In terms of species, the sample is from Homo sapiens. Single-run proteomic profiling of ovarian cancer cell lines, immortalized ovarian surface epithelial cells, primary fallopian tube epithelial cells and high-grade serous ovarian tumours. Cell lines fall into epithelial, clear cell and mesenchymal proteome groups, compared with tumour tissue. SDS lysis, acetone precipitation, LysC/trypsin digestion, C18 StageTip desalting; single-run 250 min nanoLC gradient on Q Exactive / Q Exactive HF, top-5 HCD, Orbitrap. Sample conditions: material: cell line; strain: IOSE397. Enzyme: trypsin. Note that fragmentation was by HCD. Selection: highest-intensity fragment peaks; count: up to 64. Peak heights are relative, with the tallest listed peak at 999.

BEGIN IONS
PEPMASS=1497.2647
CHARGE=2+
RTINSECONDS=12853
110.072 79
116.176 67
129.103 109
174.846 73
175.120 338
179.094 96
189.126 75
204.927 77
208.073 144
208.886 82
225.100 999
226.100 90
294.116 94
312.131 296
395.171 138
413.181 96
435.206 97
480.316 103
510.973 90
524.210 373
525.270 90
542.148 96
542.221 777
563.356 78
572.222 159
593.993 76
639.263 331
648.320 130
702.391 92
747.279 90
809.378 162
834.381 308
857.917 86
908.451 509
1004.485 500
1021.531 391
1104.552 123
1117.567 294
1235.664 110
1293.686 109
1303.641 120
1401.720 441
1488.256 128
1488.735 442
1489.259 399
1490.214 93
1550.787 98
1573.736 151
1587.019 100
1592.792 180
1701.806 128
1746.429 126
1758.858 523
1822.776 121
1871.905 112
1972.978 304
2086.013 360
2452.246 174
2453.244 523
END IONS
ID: SHSTEPGLVLTLGQGDVGQLGLGENVMER
Certainty: almost certain
Alternative assignments: none
Modified residues: none | Chemical formula: C126H209N37O45S | Calculated monoisotopic mass: 2992.4924 Da | Matched intensity: 70% | Backbone bonds with an ion: 18 of 28 | Protein: Regulator of chromosome condensation (RCC1, P18754) | Protein positions: 29-57 | Species: Homo sapiens | Residues the ladder does not order: S1-H2, G7-L8, Q14-D16, V17-Q19, G21-L22, G23-E24, N25-V26, M27-E28
Fragment assignments: {"imm. H": 110.072, "y(1)": 175.120, "b(2)": 225.100, "b(2) isotope": 226.100, "b(3)-H2O": 294.116, "b(3)": 312.131, "b(4)-H2O": 395.171, "b(4)": 413.181, "y(3)": 435.206, "PGLVL internal": 480.316, "b(5)-H2O": 524.210, "b(5)": 542.221, "b(6)": 639.263, "y(5)": 648.320, "b(8)": 809.378, "y(7)": 834.381, "b(9)": 908.451, "y(9)": 1004.485, "b(10)": 1021.531, "b(11)-H2O": 1104.552, "y(10)": 1117.567, "b(12)": 1235.664, "y(13)": 1401.720, "parent-H2O++": 1488.256, "parent-NH3++": 1488.735, "b(16)": 1592.792, "y(16)": 1701.806, "y(17)": 1758.858, "y(18)": 1871.905, "y(19)": 1972.978, "y(24)": 2452.246}